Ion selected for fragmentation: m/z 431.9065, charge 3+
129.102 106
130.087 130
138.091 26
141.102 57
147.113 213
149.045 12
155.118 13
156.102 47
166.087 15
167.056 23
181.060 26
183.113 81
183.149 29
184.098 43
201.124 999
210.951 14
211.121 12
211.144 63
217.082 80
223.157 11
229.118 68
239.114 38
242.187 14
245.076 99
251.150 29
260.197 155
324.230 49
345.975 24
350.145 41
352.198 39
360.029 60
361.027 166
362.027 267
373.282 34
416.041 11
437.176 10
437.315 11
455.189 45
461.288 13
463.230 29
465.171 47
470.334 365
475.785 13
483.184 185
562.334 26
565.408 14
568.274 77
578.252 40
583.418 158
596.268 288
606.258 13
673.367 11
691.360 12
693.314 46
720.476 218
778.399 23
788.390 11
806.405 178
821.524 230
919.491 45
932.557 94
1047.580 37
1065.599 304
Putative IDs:
1. DLDETHLPLLK	confident
Elemental formula: C58H96N14O19
Explained intensity: 67%
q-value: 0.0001
Protein match: m7GpppX diphosphatase (LOC113505511, A0A7E5WTA2)
Protein positions: 220-230
Stretches of unproven order: D1-L2
Explained peaks: [(147.113, "y1 +K"), (260.197, "y2 +L"), (373.282, "y3 +L"), (470.334, "y4 +P"), (583.418, "y5 +L"), (720.476, "y6 +H"), (821.524, "y7 +T"), (475.785, "y8²⁺ +E"), (1065.599, "y9 +D"), (229.118, "b2 +DL"), (129.102, "y1-H2O"), (130.087, "y1-NH3"), (242.187, "y2-H2O"), (932.557, "y8-H2O"), (1047.580, "y9-H2O"), (201.124, "a2"), (183.149, "LP-CO internal"), (211.121, "TH-CO internal"), (211.144, "LP internal"), (217.082, "DE-CO internal"), (223.157, "HL-CO internal"), (239.114, "TH internal"), (245.076, "DE internal"), (251.150, "HL internal"), (324.230, "LPL internal"), (352.198, "THL internal"), (437.315, "LPLL internal"), (461.288, "HLPL internal"), (483.184, "DETH internal")]

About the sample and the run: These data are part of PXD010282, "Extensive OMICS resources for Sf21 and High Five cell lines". Organisms in this study: Spodoptera frugiperda and Trichoplusia ni. Conditions of this sample: strain: High Five; material: cells; extract: tryptic peptides, high pH reversed-phase prefractionated; method: MaxQuant Andromeda peak list, HCD FTMS. The sample was digested using trypsin. Processing: isotope clusters collapsed and converted to charge 1; other peaks left as measured.